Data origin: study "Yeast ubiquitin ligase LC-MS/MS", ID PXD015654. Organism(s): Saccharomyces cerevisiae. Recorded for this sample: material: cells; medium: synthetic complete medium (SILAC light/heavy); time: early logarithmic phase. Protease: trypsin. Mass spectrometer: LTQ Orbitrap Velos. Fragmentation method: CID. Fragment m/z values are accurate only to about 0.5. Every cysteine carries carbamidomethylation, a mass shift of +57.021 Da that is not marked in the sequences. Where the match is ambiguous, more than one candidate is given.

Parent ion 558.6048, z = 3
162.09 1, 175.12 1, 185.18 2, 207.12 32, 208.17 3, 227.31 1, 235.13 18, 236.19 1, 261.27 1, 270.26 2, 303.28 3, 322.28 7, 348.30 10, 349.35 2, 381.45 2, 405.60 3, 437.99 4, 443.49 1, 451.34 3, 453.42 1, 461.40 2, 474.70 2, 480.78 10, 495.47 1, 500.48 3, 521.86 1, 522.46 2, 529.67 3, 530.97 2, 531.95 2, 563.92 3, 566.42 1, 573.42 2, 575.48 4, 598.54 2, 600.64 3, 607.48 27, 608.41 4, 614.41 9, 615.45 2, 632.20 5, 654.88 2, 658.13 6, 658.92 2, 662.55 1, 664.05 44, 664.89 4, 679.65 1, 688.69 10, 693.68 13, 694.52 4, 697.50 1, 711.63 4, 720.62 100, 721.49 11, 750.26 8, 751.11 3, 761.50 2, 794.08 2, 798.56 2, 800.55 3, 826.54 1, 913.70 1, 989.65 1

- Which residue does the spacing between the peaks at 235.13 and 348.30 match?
  Here the gap is 113.17, a match for leucine or isoleucine (L/I) with its residue mass of 113.08.

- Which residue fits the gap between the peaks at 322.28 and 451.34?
  Observed 129.06, residue mass 129.04, matched to glutamate (E).

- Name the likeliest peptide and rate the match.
  SFLLSHDIM[+15.9949]YEHR[+10.0083] [99%]

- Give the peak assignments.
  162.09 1 [none], 175.12 1 [none], 185.18 2 [none], 207.12 32 [a2], 208.17 3 [none], 227.31 1 [none], 235.13 18 [b2], 236.19 1 [none], 261.27 1 [none], 270.26 2 [none], 303.28 3 [none], 322.28 7 [y2], 348.30 10 [b3], 349.35 2 [none], 381.45 2 [none], 405.60 3 [none], 437.99 4 [y6 2+], 443.49 1 [none], 451.34 3 [y3], 453.42 1 [none], 461.40 2 [none], 474.70 2 [none], 480.78 10 [y11 3+], 495.47 1 [none], 500.48 3 [none], 521.86 1 [none], 522.46 2 [none], 529.67 3 [none], 530.97 2 [none], 531.95 2 [none], 563.92 3 [y8 2+], 566.42 1 [none], 573.42 2 [none], 575.48 4 [none], 598.54 2 [y9-H2O 2+], 600.64 3 [none], 607.48 27 [y9 2+], 608.41 4 [none], 614.41 9 [y4], 615.45 2 [y4 M+1], 632.20 5 [none], 654.88 2 [y10-H2O 2+], 658.13 6 [none], 658.92 2 [none], 662.55 1 [none], 664.05 44 [y10 2+], 664.89 4 [none], 679.65 1 [none], 688.69 10 [none], 693.68 13 [none], 694.52 4 [none], 697.50 1 [none], 711.63 4 [y11-H2O 2+], 720.62 100 [y11 2+], 721.49 11 [none], 750.26 8 [none], 751.11 3 [none], 761.50 2 [y5], 794.08 2 [none], 798.56 2 [none], 800.55 3 [b7], 826.54 1 [none], 913.70 1 [none], 989.65 1 [none]

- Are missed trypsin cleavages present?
  Missed cleavages: none.

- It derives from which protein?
  Nicotinamide/nicotinic acid mononucleotide adenylyltransferase 1 (NMA1, Q06178), residues 327 to 339 (not unique: other genes encoding it, 1).

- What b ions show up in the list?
  b2, b3 and b7.

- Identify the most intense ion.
  The annotation at m/z 720.62 is y11 2+, which stands for the last 11 residues (LLSHDIMYEHR), charge 2+.